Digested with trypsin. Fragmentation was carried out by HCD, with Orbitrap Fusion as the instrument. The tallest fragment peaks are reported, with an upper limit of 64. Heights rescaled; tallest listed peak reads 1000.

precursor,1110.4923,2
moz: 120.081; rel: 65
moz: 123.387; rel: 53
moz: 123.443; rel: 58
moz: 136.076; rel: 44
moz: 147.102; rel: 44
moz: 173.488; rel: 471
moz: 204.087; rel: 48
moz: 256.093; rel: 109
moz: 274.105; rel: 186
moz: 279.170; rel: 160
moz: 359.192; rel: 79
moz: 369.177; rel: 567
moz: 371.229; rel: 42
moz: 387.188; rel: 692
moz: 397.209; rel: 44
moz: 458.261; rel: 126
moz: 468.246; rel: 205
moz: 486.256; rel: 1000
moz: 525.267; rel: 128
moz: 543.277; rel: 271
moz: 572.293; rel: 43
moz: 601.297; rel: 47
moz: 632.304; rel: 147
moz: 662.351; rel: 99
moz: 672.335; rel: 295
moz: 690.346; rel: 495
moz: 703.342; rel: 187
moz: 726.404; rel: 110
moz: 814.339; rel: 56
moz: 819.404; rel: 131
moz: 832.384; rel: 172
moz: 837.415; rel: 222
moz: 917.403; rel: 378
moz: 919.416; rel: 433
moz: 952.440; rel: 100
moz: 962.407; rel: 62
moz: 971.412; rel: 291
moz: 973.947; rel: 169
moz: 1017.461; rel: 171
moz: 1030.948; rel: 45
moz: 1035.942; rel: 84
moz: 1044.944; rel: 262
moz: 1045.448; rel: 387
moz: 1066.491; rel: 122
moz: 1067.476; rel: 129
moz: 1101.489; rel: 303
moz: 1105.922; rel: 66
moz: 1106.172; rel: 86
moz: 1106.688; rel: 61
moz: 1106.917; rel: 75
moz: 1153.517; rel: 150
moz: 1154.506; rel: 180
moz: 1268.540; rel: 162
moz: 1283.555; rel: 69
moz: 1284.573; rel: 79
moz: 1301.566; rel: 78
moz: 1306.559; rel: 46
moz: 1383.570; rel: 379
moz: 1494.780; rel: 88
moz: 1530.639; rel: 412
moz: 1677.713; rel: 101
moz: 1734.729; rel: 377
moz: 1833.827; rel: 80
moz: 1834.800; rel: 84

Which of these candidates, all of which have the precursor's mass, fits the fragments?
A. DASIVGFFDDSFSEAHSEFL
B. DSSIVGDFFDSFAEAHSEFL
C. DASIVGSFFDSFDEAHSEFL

It is A, DASIVGFFDDSFSEAHSEFL. In terms of matched b and y ions, the counts are 27 for A, 6 for B and 16 for C.

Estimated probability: 0.99
Annotated peaks:
120.08 imm. F
256.09 b3-18
274.11 b3
279.17 y2
359.19 a4
369.18 b4-18
371.23 int(ASIV)
387.19 b4
458.26 a5
468.25 b5-18
486.26 b5
525.27 b6-18
543.28 b6
632.30 y5
662.35 a7
672.34 b7-18
690.35 b7
703.34 y6
819.40 b8-18
832.38 y7
837.42 b8
917.40 y16^2
919.42 y8
952.44 b9
962.41 b18-18^2
971.41 b18^2
973.95 y17^2
1017.46 y18^2
1035.94 b19-18^2
1044.94 b19^2
1045.45 b19^2+i
1066.49 y9
1067.48 b10
1101.49 precursor-18^2
1153.52 y10
1154.51 b11
1268.54 y11
1283.56 b12-18
1301.57 b12
1383.57 y12
1530.64 y13
1677.71 y14
1734.73 y15